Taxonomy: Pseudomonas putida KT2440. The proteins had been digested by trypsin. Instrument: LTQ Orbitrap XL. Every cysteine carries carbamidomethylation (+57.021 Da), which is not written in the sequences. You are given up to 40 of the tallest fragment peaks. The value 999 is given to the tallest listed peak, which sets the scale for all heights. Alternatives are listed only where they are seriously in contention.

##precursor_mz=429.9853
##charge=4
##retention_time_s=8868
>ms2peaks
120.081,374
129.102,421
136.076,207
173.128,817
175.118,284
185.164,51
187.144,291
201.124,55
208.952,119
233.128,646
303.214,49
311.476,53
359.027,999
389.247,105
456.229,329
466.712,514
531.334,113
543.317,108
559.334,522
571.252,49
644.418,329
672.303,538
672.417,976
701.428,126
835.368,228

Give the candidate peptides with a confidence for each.
ARFLALLPYTDSHGR
Est. probability: 99%

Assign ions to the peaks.
- 120.081: imm. F
- 136.076: imm. Y
- 175.118: y1+
- 311.476: y8+++
- 456.229: y4+
- 466.712: y8++
- 531.334: a5+
- 559.334: b5+
- 571.252: y5+
- 644.418: a6+
- 672.303: y6+
- 672.417: b6+
- 835.368: y7+

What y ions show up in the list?
y1, y4, y5, y6, y7 and y8.